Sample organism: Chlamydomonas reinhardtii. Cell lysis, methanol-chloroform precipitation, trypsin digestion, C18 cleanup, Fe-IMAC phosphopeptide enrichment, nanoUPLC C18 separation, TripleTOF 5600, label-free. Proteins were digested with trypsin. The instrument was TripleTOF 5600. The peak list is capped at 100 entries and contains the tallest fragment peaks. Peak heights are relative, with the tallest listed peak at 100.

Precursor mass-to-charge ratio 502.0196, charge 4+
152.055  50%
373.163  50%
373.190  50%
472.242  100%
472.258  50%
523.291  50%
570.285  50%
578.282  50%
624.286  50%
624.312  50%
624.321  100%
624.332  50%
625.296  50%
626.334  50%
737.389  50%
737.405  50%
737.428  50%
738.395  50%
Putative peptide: RTDVPKGEANSIITSFNR (good, 90%)
Modifications: none
Calculated monoisotopic mass: 2004.0389 Da
Precursor error: +5.2 ppm
Intensity explained: 25%
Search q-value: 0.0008
Organism: Chlamydomonas reinhardtii
Residues whose order the peaks leave open: R1-D3, P5-S11, T14-R18
Annotated peaks:
373.190	b3+
472.258	b4+
578.282	b11++
624.312	y5+
737.389	y6+